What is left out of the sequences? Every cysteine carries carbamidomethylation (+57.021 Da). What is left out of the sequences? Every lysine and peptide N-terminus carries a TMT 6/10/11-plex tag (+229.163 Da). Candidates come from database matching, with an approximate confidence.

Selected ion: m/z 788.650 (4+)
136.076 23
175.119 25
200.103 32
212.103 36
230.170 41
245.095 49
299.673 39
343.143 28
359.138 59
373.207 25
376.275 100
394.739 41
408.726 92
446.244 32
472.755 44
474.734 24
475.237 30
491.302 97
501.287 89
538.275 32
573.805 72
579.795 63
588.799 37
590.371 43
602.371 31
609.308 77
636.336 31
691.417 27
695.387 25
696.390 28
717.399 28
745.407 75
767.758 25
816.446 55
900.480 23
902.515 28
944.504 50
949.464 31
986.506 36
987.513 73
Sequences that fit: {"EAAPFAQMTLESINSADPM(ox)NPTVDK": 0.90}
Modifications: oxidation on M19
Calculated monoisotopic mass: 3150.5619 Da
Explained intensity: 43%
Precursor neutral mass: 3150.571 Da
Residues the ladder does not order: E1-A3, P4-F5, M8-D17, P18-M19
Peak annotations: [(230.17, "whole tag"), (359.14, "internal PM(ox)N"), (376.28, "y1"), (394.74, "y5^2+"), (491.30, "y2"), (501.29, "b3"), (573.81, "y8^2+"), (590.37, "y3"), (691.42, "y4"), (745.41, "b5"), (816.45, "b6"), (902.52, "y6"), (944.50, "b7")]

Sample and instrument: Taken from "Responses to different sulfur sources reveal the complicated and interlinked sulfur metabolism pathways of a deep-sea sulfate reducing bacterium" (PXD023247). Sample origin: Oceanidesulfovibrio marinus. Conditions of this sample: run type: fraction series; strain: CS1; material: cells. The peptides result from digestion with trypsin. Instrument: Q Exactive Plus, HCD.